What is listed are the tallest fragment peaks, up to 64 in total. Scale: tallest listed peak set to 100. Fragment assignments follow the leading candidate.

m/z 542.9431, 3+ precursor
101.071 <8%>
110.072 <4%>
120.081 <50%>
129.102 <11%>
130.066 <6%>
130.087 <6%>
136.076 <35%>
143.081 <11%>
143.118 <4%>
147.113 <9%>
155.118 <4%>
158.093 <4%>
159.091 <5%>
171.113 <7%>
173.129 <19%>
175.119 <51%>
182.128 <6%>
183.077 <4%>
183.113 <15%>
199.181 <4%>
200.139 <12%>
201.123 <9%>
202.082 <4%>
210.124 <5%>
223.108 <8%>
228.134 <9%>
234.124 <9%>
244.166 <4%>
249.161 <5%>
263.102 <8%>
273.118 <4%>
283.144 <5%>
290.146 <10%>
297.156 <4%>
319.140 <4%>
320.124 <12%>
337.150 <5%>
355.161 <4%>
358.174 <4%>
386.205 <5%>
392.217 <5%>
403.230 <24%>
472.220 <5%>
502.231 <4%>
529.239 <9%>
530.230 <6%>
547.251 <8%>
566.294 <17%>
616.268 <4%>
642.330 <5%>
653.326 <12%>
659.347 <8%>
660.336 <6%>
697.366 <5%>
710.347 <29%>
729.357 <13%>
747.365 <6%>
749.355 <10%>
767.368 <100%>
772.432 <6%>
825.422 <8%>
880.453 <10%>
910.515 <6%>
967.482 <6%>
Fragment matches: 101.07 a1, 120.08 F immonium, 136.08 Y immonium, 143.12 GL-CO internal, 158.09 y1-NH3, 171.11 GL internal, 173.13 LS-CO internal, 175.12 y1, 183.11 LS-H2O internal, 200.14 a2, 201.12 LS internal, 202.08 GGS internal, 210.12 b2-H2O, 228.13 b2, 263.10 FD internal, 273.12 y2-NH3, 290.15 y2, 320.12 FDG internal, 358.17 b3-NH3, 386.21 y3-NH3, 403.23 y3, 472.22 b4-H2O, 529.24 b5-H2O, 530.23 b5-NH3, 547.25 b5, 566.29 y4, 642.33 b6-H2O, 653.33 y5, 660.34 b6, 710.35 y6, 729.36 b7-H2O, 747.37 b7, 749.36 y7-H2O, 767.37 y7, 880.45 y8, 967.48 y9
Proposed peptide: QVFDGLSLGGSYLDR
ID confidence: high, 99%
PTMs: none
Elemental formula: C72H111N19O24
Mass error: +1.6 ppm
Share of listed intensity explained: 77%
Protein match: Cyclic GMP-AMP synthase-like protein (CG7194, Q9VSH0)
Protein positions: 48-62
Organism: Drosophila melanogaster
Stretches of unproven order: Q1-V2, F3-G5

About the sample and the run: Organism(s): Drosophila melanogaster. Proteolytic enzyme: trypsin. Fragmentation: HCD; instrument: Q Exactive.